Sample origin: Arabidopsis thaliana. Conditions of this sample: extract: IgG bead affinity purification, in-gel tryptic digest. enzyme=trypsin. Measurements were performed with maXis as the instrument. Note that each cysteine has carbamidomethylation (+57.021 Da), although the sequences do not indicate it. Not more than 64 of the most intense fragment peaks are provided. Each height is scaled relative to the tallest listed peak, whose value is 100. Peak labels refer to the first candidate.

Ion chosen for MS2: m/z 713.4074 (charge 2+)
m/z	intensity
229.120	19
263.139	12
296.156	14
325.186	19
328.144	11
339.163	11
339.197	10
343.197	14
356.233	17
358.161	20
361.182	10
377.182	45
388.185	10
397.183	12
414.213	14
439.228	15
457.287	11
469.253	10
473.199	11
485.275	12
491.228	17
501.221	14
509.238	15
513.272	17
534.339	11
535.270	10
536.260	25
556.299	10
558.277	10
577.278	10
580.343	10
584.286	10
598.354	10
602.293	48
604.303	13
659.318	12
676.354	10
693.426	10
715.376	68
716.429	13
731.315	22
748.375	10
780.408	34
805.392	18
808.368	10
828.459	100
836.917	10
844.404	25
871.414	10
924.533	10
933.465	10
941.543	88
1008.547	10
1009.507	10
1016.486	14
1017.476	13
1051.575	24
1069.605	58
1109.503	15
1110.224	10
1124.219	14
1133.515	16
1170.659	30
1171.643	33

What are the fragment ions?
439.228	y3
602.293	y4
715.376	y5
828.459	y6
941.543	y7
1069.605	y8
1170.659	y9
485.275	b5
598.354	b6
584.286	y4-H2O
339.197	b4-H2O
580.343	b6-H2O
693.426	b7-H2O
325.186	int. LTQ-H2O
343.197	int. LTQ

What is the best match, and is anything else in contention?
AALTQLLLYYTR
ID confidence: very high

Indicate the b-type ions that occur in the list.
b5 and b6.

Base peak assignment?
m/z 828.459 corresponds to y6, i.e. the last 6 residues (LLYYTR), charge 1+.

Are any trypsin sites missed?
No missed sites.

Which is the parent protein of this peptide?
Vacuolar protein sorting-associated protein 52 A (VPS52, Q94KD3), residues 661 to 672 (shared; other genes: 3).